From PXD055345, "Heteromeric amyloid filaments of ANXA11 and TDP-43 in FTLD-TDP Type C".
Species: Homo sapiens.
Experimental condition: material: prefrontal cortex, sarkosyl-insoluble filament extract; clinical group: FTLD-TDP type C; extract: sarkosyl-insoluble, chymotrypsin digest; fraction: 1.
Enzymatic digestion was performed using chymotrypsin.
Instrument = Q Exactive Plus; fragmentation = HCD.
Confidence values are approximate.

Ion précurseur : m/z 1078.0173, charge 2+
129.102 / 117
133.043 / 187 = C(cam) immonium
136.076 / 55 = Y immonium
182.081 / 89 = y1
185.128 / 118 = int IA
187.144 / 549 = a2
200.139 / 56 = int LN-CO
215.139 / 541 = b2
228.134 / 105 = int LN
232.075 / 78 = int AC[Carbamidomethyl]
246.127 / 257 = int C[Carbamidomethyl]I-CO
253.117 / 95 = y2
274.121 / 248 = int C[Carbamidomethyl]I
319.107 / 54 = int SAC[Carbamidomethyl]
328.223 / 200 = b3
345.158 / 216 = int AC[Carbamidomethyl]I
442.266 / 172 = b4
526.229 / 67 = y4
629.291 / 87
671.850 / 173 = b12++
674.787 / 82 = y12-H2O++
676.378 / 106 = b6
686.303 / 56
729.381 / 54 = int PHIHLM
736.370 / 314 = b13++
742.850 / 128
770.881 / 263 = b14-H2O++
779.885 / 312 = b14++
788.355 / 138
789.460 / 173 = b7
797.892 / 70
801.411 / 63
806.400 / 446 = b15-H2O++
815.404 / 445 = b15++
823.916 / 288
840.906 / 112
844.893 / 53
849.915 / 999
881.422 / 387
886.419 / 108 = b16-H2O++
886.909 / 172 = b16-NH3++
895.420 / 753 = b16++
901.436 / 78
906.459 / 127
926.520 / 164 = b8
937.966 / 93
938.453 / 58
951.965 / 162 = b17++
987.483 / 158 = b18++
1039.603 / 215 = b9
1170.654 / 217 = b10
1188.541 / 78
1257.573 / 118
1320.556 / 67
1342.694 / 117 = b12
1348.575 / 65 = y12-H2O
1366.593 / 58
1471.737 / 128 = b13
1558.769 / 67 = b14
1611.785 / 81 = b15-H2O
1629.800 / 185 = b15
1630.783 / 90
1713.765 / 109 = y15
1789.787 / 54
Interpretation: TILNPHIHLMGDESAC[Carbamidomethyl]IAY
Match confidence: 99%
PTMs: carbamidomethylation on C16
Formula: C94H147N25O29S2
Explained intensity: 71%
Bond coverage: 15 of 18
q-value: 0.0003
Protein: Calcium/calmodulin-dependent protein kinase type II subunit alpha (CAMK2A, Q9UQM7)
Taxon: Homo sapiens